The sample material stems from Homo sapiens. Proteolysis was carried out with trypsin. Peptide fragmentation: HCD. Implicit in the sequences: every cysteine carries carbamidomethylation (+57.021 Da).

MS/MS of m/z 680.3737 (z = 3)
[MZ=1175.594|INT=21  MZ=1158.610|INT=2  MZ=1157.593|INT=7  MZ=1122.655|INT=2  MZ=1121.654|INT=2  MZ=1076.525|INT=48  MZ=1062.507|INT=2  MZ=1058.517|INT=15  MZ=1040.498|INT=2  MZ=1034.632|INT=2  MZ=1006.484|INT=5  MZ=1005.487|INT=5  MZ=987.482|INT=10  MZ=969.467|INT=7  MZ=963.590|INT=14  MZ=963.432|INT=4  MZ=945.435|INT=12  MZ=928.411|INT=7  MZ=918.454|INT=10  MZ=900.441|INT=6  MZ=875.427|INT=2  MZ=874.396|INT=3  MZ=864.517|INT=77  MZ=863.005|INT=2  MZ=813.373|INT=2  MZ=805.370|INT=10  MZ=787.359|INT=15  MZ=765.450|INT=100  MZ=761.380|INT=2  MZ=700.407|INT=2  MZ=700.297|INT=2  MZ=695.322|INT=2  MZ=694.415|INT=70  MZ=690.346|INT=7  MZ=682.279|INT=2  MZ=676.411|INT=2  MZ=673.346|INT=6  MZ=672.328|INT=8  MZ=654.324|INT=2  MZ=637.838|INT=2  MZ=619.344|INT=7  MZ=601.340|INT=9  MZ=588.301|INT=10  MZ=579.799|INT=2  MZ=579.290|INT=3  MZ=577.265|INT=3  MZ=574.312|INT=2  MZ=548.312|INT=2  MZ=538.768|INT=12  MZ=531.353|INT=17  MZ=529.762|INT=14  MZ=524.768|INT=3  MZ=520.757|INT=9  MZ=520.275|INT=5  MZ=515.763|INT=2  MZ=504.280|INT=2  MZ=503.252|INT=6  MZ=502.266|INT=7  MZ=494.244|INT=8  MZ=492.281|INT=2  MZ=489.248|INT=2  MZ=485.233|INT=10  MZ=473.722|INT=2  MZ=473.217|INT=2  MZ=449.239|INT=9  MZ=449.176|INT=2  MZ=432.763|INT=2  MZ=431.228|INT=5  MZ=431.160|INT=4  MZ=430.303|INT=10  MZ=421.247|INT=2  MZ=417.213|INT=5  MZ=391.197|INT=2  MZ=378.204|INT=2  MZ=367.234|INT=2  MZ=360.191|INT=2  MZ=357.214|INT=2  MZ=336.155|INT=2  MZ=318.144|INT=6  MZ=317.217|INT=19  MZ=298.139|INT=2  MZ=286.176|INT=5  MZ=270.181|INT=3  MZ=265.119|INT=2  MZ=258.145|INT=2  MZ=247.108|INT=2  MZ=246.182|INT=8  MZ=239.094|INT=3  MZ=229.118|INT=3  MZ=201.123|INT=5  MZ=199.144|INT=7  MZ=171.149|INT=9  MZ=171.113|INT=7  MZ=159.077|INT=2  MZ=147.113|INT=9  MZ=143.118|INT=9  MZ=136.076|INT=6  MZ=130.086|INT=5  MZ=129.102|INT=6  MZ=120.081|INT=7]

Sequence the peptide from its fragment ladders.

Since the precursor at m/z 680.3737 has charge 3+, its neutral mass is 2038.099 Da.

In the y series, reading runs from the C-terminus and begins at water plus a proton (19.018):
y1 147.113: +128.095 = K
y2 246.182: +99.069 = V
y3 317.217: +71.035 = A
y4 430.303: +113.086 = L/I
y5 531.353: +101.050 = T
y6 694.415: +163.062 = Y
y7 765.450: +71.035 = A
y8 864.517: +99.067 = V
y9 963.590: +99.073 = V
y10 1034.632: +71.042 = A
y11 1121.654: +87.022 = S
The gap from the last y ion to the whole peptide (MH+) is 917.45, which corresponds to an unresolved gap

Take a proton (1.007) as the start and read the b series from the N-terminus:
b? 577.265: +576.258 = an unresolved gap
b? 690.346: +113.081 = L/I
b? 805.370: +115.024 = D
b? 918.454: +113.084 = L/I
b? 1005.487: +87.033 = S
b? 1076.525: +71.038 = A
b? 1175.594: +99.069 = V

Reading, N- to C-terminus: [576.258]LDLSAVVAYTLAVK (unresolved stretches are given as masses). L is written for L/I.

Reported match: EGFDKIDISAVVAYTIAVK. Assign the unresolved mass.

The gap of 576.258 is EGFDK, calculated 576.254.
Calculated mass 2038.099 Da; observed 2038.099 Da.

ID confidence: very strong
Explained peaks: 120.081 [F immonium], 129.102 [y1-H2O], 130.086 [y1-NH3], 136.076 [Y immonium], 143.118 [internal AV-CO], 147.113 [y1], 159.077 [a2], 171.113 [internal AV], 171.149 [internal VV-CO], 199.144 [internal VV], 201.123 [internal IS], 229.118 [internal ID], 246.182 [y2], 247.108 [internal YT-H2O], 258.145 [internal SAV], 265.119 [internal YT], 270.181 [internal AVV], 286.176 [internal TIA], 317.217 [y3], 318.144 [internal AYT-H2O], 336.155 [internal AYT], 357.214 [internal DKI], 360.191 [internal YTI-H2O], 378.204 [internal YTI], 391.197 [internal FDK], 430.303 [y4], 431.160 [b4-H2O], 432.763 [y8^2], 449.239 [internal AYTI], 494.244 [b9-H2O^2], 503.252 [b9^2], 504.280 [internal FDKI], 529.762 [b10-H2O^2], 531.353 [y5], 538.768 [b10^2], 577.265 [b5], 579.290 [b11-H2O^2], 588.301 [b11^2], 637.838 [b12^2], 672.328 [b6-H2O], 673.346 [b13^2], 676.411 [y6-H2O], 690.346 [b6], 694.415 [y6], 765.450 [y7], 787.359 [b7-H2O], 805.370 [b7], 864.517 [y8], 900.441 [b8-H2O], 918.454 [b8], 963.590 [y9], 987.482 [b9-H2O], 1005.487 [b9], 1006.484 [b9 iso1], 1034.632 [y10], 1058.517 [b10-H2O], 1076.525 [b10], 1121.654 [y11], 1122.655 [y11 iso1], 1157.593 [b11-H2O], 1175.594 [b11]